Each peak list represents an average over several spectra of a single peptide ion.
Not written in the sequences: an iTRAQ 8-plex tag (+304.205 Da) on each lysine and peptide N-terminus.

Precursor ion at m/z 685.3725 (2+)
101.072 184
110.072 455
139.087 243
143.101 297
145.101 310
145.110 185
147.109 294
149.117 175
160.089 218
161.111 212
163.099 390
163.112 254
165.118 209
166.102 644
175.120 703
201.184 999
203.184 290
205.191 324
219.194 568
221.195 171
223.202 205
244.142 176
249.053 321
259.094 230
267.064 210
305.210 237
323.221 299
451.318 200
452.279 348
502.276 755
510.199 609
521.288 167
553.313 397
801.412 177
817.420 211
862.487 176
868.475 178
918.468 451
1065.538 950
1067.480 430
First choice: FTSLDQAQR (0.99)
Modified residues: only the fixed ones
Formula: C52[13C]7H96N17[15N]O19
Calculated monoisotopic mass: 1368.7304 Da
Protein match: Isochorismate synthase MenF (menF, P38051)
Organism: Escherichia coli
Order not fixed by the main ion series: S3-D5, Q6-Q8
Annotation:
101.072 184 immonium Q
110.072 455 ?
139.087 243 ?
143.101 297 ?
145.101 310 ?
145.110 185 ?
147.109 294 ?
149.117 175 ?
160.089 218 ?
161.111 212 ?
163.099 390 ?
163.112 254 ?
165.118 209 ?
166.102 644 ?
175.120 703 y1
201.184 999 ?
203.184 290 ?
205.191 324 ?
219.194 568 ?
221.195 171 ?
223.202 205 ?
244.142 176 ?
249.053 321 ?
259.094 230 ?
267.064 210 ?
305.210 237 cleaved tag
323.221 299 ?
451.318 200 ?
452.279 348 b1
502.276 755 y4
510.199 609 ?
521.288 167 ?
553.313 397 ?
801.412 177 ?
817.420 211 y7
862.487 176 ?
868.475 178 b5
918.468 451 y8
1065.538 950 ?
1067.480 430 ?

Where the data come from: Species: Escherichia coli. The fragmentation method was HCD.